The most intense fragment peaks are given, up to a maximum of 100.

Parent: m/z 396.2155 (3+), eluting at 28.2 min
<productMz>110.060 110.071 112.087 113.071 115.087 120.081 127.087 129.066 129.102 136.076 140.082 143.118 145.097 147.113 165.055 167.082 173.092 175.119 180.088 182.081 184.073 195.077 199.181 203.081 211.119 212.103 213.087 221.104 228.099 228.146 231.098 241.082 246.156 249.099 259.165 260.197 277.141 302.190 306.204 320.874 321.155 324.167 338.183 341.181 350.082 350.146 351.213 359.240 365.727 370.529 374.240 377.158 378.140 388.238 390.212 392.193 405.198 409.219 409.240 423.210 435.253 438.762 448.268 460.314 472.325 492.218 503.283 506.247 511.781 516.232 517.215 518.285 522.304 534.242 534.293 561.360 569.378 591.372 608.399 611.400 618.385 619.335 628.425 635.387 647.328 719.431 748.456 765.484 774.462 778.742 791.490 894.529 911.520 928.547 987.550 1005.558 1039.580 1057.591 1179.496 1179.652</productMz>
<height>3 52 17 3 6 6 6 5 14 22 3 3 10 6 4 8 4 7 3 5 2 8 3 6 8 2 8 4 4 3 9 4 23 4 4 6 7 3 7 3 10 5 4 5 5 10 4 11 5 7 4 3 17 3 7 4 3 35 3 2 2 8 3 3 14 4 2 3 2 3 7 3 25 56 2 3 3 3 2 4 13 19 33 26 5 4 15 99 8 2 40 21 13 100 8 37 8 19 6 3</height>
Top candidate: EEHRLIARY
Match confidence: 99%
Intensity explained: 51% | Bonds covered: 8 of 8 | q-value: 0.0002
Identified fragments: 110.071 is immonium H, 112.087 is immonium R-NH3, 136.076 is immonium Y, 182.081 is y1, 228.146 is AR internal, 231.098 is a2, 241.082 is b2-H2O, 321.155 is y2-NH3, 324.167 is b5-H2O^2, 338.183 is y2, 378.140 is b3-H2O, 390.212 is parent-H2O^3, 392.193 is y3-NH3, 405.198 is EHR-H2O internal, 409.219 is y3, 423.210 is EHR internal, 503.283 is b8^2, 522.304 is y4, 534.242 is b4-H2O, 635.387 is y5, 647.328 is b5-H2O, 774.462 is y6-NH3, 791.490 is y6, 911.520 is y7-NH3, 928.547 is y7, 987.550 is b8-H2O, 1005.558 is b8, 1039.580 is y8-H2O, 1057.591 is y8

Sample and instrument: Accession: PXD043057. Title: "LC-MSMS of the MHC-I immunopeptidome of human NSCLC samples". Species sampled: Homo sapiens. Sample details: material: lung tumor tissue; clinical group: non-small cell lung carcinoma; extract: MHC class I immunoprecipitation (W6/32), eluted peptides. Peptides analyzed as is, no protease digest. Source instrument: orbitrap.